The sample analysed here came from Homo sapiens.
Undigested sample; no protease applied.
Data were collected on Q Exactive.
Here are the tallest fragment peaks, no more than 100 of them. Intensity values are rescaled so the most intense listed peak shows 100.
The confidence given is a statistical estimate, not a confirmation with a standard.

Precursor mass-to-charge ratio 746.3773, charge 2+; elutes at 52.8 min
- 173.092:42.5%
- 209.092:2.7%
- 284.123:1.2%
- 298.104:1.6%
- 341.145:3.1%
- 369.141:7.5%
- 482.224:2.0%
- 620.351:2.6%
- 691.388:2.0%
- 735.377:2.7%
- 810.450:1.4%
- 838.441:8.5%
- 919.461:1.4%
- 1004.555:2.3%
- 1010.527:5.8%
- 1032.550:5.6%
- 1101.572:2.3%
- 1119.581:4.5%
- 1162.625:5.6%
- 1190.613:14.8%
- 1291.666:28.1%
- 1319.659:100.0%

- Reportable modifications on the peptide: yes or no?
  Yes - cyclisation to pyroglutamate on the N-terminus.

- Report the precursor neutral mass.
  The neutral mass is 1490.740 Da, from (m/z − 1.00728) × 2.

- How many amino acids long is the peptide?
  The peptide is 15 residues long.

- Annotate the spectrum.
  173.092 -> y2; 1010.527 -> y10; 298.104 -> b3; 369.141 -> b4; 482.224 -> b5; 735.377 -> b7; 919.461 -> b9; 1032.550 -> b10; 1119.581 -> b11; 1190.613 -> b12; 1319.659 -> b13; 284.123 -> y3-H2O; 1101.572 -> b11-H2O; 341.145 -> a4; 1004.555 -> a10; 1162.625 -> a12; 1291.666 -> a13

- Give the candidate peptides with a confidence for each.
  (-17.03)-QEGALPRPSISAEPG
How sure: very strong

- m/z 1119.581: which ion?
  Identity of m/z 1119.581: b11 - the first 11 residues (QEGALPRPSIS), charge 1+.

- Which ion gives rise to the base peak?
  m/z 1319.659 = b13; the first 13 residues (QEGALPRPSISAE), charge 1+.